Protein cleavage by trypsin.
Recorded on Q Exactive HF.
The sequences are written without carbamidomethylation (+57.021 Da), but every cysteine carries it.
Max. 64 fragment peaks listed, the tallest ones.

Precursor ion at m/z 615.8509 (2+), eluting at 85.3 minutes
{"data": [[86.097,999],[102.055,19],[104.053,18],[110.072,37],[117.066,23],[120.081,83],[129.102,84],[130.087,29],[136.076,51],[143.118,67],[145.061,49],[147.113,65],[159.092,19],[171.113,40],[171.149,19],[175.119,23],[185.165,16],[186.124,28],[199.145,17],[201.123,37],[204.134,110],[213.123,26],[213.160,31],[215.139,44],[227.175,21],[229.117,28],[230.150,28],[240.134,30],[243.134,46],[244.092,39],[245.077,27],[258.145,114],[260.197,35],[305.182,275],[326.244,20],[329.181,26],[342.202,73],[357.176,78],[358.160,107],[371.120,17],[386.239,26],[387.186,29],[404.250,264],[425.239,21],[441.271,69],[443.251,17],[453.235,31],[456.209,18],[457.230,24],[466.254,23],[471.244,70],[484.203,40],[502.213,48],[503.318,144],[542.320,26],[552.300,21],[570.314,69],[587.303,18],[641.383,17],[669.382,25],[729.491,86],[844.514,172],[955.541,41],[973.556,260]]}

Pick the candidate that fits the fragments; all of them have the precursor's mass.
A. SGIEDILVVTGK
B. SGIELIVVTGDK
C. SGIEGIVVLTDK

A, which is SGIEDILVVTGK. Number of matched b and y ions: 12 for A, 6 for B and 6 for C.

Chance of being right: 0.99
Identified fragments:
| m/z | ion |
|---|---|
| 86.10 | imm(L/I) |
| 102.06 | imm(E) |
| 117.07 | a2 |
| 129.10 | y1-18 |
| 130.09 | y1-17 |
| 143.12 | GI-28 internal |
| 145.06 | b2 |
| 147.11 | y1 |
| 171.11 | GI internal |
| 171.15 | VV-28 internal |
| 185.17 | LV-28 internal |
| 186.12 | y2-18 |
| 199.15 | VV internal |
| 201.12 | VT internal |
| 204.13 | y2 |
| 213.16 | LV internal |
| 215.14 | IE-28 internal |
| 227.18 | IL internal |
| 229.12 | DI internal |
| 230.15 | a3 |
| 240.13 | b3-18 |
| 243.13 | IE internal |
| 245.08 | ED internal |
| 258.15 | b3 |
| 305.18 | y3 |
| 326.24 | ILV internal |
| 342.20 | DIL internal |
| 358.16 | IED internal |
| 386.24 | y4-18 |
| 387.19 | b4 |
| 404.25 | y4 |
| 441.27 | DILV internal |
| 471.24 | IEDI internal |
| 484.20 | b5-18 |
| 502.21 | b5 |
| 503.32 | y5 |
| 729.49 | y7 |
| 844.51 | y8 |
| 955.54 | y9-18 |
| 973.56 | y9 |